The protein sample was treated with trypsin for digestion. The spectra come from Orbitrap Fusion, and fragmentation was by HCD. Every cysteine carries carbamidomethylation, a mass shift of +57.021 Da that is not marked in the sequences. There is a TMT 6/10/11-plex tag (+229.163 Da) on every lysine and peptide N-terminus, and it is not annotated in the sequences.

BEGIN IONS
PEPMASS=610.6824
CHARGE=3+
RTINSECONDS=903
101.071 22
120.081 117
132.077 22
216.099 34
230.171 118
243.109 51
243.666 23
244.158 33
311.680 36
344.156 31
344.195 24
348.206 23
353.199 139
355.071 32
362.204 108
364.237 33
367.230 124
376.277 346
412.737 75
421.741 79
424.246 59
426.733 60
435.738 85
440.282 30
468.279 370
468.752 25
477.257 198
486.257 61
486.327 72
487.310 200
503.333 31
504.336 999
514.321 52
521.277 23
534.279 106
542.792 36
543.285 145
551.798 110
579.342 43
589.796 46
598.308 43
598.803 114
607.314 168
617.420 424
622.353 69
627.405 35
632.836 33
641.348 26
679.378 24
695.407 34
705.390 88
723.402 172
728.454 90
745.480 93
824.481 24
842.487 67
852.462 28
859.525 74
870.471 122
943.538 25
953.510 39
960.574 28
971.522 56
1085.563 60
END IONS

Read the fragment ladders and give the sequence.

The precursor's neutral mass is 1829.025 Da, given m/z 610.6824 and charge 3+.

y series, read from the C-terminus, starting from water plus a proton (19.018):
y1 376.277: +357.259 = K(+229.16)
y2 504.336: +128.059 = Q
y3 617.420: +113.084 = L/I
y4 745.480: +128.060 = Q
y5 859.525: +114.045 = N
y6 960.574: +101.049 = T
Gap from the last y ion to MH+: 869.46 = an open gap

b series, read from the N-terminus, starting from a proton (1.007):
b1 367.230: +366.223 = H with the terminal +229.16
b2 468.279: +101.049 = T
b4 622.353: +154.074 = a gap, perhaps G + P
b5 723.402: +101.049 = T
b6 870.471: +147.069 = F
b7 971.522: +101.051 = T
b8 1085.563: +114.041 = N

Result: HT<154.074>TFTNQLQK, incomplete where a mass is shown. Mass does not tell L from I, so L stands for either.

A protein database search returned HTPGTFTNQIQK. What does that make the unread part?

154.074: PG, 154.074 by calculation
Peptide mass: 1829.020 Da (calculated).

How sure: 99%
Ion assignments: 504.336 is y2 | 617.420 is y3 | 468.279 is b2 | 376.277 is y1 | 487.310 is y2-17 | 477.257 is b7-18^2 | 723.402 is b5 | 607.314 is b9^2 | 543.285 is b8^2 | 353.199 is b5-18^2 | 367.230 is b1 | 870.471 is b6 | 230.171 is whole tag | 120.081 is F immonium | 598.803 is b9-17^2 | 362.204 is b5^2 | 534.279 is b8-18^2 | 745.480 is y4 | 728.454 is y4-17 | 705.390 is b5-18 | 435.738 is b6^2 | 859.525 is y5 | 486.327 is y2-18 | 622.353 is b4 | 486.257 is b7^2 | 1085.563 is b8 | 426.733 is b6-18^2 | 971.522 is b7 | 243.109 is int. NQ | 598.308 is b9-18^2 | 953.510 is b7-18 | 311.680 is b4^2 | 695.407 is a5 | 216.099 is int. TN | 244.158 is y2-17^2 | 344.156 is int. TNQ | 440.282 is a2 | 852.462 is b6-18 | 960.574 is y6 | 943.538 is y6-17 | 101.071 is Q immonium